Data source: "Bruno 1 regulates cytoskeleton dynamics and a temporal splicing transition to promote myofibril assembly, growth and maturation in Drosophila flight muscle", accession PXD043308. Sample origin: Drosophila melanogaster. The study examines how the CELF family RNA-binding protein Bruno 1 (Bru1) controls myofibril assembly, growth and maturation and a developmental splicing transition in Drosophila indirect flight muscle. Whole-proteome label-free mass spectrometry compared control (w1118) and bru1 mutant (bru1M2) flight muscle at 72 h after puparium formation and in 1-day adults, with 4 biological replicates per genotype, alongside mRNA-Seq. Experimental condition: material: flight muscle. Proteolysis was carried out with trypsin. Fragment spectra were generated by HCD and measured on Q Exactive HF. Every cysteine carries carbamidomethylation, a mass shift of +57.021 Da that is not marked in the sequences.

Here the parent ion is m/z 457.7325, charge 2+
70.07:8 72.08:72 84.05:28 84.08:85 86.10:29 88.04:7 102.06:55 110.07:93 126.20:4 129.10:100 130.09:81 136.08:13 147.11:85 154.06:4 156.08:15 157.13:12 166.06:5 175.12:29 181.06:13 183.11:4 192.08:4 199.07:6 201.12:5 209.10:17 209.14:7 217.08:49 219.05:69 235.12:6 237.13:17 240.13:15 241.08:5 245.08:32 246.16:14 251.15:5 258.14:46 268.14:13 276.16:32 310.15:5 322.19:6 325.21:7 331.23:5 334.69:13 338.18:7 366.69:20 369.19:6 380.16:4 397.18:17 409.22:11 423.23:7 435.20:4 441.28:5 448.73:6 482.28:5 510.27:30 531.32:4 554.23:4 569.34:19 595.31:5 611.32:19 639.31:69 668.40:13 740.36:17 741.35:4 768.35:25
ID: (-17.03)-QREIEEK, probability 98%
Formula: C38H63N11O15
Calculated monoisotopic mass: 913.4505 Da
Bonds covered: 5 of 6
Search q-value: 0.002
Neutral mass: 913.450 Da
Order not fixed by the main ion series: Q1-R2
Peak assignments: a1 = 84.05, imm. K-NH3 = 84.08, imm. L/I = 86.10, imm. E = 102.06, y1-H2O = 129.10, y1-NH3 = 130.09, y1 = 147.11, y2-H2O = 258.14, b2 = 268.14, y2 = 276.16, a3 = 369.19, b3 = 397.18, p-H2O(2+) = 448.73, b4 = 510.27, a5 = 611.32, b5 = 639.31, a6 = 740.36, b6 = 768.35